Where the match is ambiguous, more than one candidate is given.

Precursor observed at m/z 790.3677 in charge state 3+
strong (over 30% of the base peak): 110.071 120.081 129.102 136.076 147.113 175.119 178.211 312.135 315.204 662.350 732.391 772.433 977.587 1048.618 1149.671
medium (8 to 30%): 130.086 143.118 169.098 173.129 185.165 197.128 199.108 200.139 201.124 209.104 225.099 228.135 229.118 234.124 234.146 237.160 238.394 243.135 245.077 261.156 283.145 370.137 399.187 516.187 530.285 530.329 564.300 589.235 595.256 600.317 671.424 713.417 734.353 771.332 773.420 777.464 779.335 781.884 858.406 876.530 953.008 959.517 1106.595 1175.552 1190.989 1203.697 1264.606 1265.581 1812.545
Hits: unidentified

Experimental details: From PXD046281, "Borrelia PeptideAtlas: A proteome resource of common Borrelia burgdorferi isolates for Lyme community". The sample analysed here came from Borreliella burgdorferi. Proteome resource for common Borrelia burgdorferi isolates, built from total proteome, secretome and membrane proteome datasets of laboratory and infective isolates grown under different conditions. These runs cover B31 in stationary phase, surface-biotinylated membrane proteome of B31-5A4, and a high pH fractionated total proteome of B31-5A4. Conditions of this sample: run type: fraction series; strain: B31-5A4; extract: total proteome, high pH reversed-phase fractionation; fraction: fraction 4.